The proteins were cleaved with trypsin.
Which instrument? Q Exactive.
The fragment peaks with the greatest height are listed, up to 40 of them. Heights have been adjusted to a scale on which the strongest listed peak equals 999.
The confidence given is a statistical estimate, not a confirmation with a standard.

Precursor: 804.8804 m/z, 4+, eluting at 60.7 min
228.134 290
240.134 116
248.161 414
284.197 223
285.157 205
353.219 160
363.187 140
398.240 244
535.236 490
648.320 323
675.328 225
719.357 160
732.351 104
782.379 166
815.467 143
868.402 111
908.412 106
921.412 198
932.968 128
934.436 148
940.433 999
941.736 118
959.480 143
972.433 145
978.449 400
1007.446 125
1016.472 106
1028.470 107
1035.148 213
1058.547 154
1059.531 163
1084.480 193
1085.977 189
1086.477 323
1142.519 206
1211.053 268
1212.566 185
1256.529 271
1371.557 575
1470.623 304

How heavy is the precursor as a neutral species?
(m/z − 1.00728) × 4 = 3215.492 Da.

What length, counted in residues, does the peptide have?
The peptide is 30 residues long.

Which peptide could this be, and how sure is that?
LGLNPDSVHLDITSFHVDGDYDSALGDDTK, probability 99%

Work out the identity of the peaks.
{"228.134": "internal LN", "248.161": "y2", "284.197": "b3", "285.157": "internal GLN", "363.187": "y3", "398.240": "b4", "535.236": "y5", "648.320": "y6", "719.357": "y7", "921.412": "y9", "940.433": "y26(3+)", "978.449": "y27(3+)", "1028.470": "y19(2+)", "1035.148": "y29(3+)", "1084.480": "y10", "1085.977": "y20(2+)", "1086.477": "y20(2+) 13C", "1142.519": "y21(2+)", "1211.053": "y22(2+)", "1256.529": "y12", "1371.557": "y13", "1470.623": "y14"}

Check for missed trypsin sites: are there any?
There are none.

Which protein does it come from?
IS1634-like element ISPlu4 family transposase (GPY51_00370, A0A6L9JH42), residues 120 to 149.

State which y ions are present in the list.
y2, y3, y5, y6, y7, y9, y10, y12, y13, y14, y19, y20, y21, y22, y26, y27 and y29.

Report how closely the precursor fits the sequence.
The theoretical value, m/z 804.8796, yields a relative error of +0.9 ppm.